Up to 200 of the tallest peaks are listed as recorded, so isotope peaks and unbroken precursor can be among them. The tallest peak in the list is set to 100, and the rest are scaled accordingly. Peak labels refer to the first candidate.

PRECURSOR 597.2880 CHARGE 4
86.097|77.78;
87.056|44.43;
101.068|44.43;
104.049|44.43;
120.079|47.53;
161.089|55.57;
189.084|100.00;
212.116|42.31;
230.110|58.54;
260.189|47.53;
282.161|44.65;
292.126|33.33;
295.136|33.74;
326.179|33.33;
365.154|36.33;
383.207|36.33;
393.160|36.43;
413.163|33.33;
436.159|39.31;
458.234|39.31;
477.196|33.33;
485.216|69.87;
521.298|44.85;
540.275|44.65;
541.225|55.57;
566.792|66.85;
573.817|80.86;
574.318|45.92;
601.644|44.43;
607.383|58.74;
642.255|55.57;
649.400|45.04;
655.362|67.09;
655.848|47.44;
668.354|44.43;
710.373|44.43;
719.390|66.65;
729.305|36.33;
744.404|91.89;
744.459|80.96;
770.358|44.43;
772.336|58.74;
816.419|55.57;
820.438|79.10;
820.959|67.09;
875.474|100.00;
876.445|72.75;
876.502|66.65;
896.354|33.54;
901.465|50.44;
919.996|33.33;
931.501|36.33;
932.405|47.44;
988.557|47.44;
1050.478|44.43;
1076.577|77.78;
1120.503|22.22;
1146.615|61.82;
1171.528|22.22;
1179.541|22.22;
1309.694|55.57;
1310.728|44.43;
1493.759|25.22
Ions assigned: 86.097 is imm(L/I); 87.056 is imm(N); 104.049 is imm(M); 120.079 is imm(F); 161.089 is a2; 189.084 is b2; 292.126 is a3; 573.817 is y10^2; 574.318 is y10^2 isotope; 607.383 is y5; 655.362 is y11^2; 710.373 is y12-H2O^2; 719.390 is y12^2; 820.438 is y14^2; 875.474 is y7; 988.557 is y8; 1120.503 is b20^2; 1146.615 is y10; 1309.694 is y11
Possible identities:
1) STMDNPTTTQYASLMHSFILK (probable, 90%)
PTMs: none; Bonds covered: 9 of 20; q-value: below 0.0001; Species: Homo sapiens

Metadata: Sample origin: Homo sapiens. The protein sample was treated with trypsin for digestion. Acquisition instrument: TripleTOF 5600.